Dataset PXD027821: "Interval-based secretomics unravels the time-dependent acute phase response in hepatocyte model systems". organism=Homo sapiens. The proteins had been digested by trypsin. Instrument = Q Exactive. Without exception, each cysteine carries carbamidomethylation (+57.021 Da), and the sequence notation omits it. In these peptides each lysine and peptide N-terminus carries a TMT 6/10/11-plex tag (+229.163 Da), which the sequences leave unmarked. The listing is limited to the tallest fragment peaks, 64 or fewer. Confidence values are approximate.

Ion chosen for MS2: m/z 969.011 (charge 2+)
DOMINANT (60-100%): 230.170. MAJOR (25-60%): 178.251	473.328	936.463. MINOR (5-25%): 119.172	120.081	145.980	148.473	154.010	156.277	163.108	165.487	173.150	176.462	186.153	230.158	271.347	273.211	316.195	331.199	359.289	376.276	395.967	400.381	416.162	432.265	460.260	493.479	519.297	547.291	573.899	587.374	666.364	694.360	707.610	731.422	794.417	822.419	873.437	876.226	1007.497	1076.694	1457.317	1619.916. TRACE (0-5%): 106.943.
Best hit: TESFQNAQAGSNPK
Match confidence: confident, 99%
Competing matches: none
Modifications: only the fixed ones; Elemental formula: C77[13C]8H135N21[15N]2O28; Calculated monoisotopic mass: 1936.0056 Da; Backbone bonds with an ion: 10 of 13; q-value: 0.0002; Taxon: Homo sapiens; Neutral mass: 1936.007 Da; Order not fixed by the main ion series: T1-E2, Q8-A9, G10-S11
Fragment ions: 120.081: imm(F) | 230.170: cleaved tag | 376.276: y1 | 432.265: a2 | 460.260: b2 | 473.328: y2 | 519.297: a3 | 547.291: b3 | 587.374: y3 | 666.364: a4 | 694.360: b4 | 731.422: y5 | 822.419: b5 | 936.463: b6 | 1007.497: b7